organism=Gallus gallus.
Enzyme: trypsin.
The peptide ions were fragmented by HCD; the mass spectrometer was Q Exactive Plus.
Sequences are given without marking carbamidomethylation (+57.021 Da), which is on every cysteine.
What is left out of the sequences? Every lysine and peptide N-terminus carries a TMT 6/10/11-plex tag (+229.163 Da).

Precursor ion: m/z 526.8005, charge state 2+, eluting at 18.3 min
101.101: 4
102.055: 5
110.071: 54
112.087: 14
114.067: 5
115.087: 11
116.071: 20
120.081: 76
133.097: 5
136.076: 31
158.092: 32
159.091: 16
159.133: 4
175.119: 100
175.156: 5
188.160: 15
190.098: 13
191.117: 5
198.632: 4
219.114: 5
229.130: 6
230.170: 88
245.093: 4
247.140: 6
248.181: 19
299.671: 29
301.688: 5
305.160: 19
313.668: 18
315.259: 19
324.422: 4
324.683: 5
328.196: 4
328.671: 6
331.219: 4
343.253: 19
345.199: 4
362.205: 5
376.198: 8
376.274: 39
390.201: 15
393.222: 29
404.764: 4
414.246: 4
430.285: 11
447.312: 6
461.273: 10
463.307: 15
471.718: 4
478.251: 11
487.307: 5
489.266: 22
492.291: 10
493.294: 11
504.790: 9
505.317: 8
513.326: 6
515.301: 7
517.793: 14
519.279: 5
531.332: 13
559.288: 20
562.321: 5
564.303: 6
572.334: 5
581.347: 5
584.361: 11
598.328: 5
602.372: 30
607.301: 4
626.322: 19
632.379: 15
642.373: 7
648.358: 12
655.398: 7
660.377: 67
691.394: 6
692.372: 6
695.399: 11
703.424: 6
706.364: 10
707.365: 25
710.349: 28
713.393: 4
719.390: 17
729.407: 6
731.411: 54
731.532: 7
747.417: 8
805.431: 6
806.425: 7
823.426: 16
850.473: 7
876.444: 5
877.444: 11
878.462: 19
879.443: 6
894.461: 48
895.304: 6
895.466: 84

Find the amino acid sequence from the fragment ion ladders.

For precursor m/z 526.8005 and charge 2+: neutral mass 1051.586 Da.

Reading the y ions from the C-terminus, with water plus a proton (19.018) as the start:
y1 175.119: +156.101 = R
y3 393.222: +218.103 = tentatively A + F, order unknown
y 710.349: +317.127 = tentatively M + W, order unknown
What remains between the final y ion and the whole peptide (MH+)? 342.24 = L/I with the terminal +229.16

We read the b series from the N-terminus, starting from a proton (1.007):
b1 343.253: +342.246 = L/I with the terminal +229.16
b2 430.285: +87.032 = S
b3 531.332: +101.047 = T
b4 660.377: +129.045 = E
b5 731.411: +71.034 = A
The whole peptide (MH+ - H2O) lies 303.17 above the last b ion, matching tentatively F + R, order unknown

Between the cleavages of b 731.411 and y 175.119, by the precursor mass: 147.07 = F

Record: peptide LSTEAFR, matched; mass 1051.586 Da, calculated. Caveat: nothing in these steps tells L from I.

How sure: 0.95
Explained peaks:
imm(E)	102.055
imm(R-NH3)	112.087
imm(F)	120.081
y1-NH3	158.092
y1	175.119
whole tag	230.170
y2-NH3	305.160
a1	315.259
b1	343.253
y3-NH3	376.198
y3	393.222
b2	430.285
b3-H2O	513.326
precursor-H2O++	517.793
b3	531.332
a4	632.379
b4	660.377
y6	710.349
b5	731.411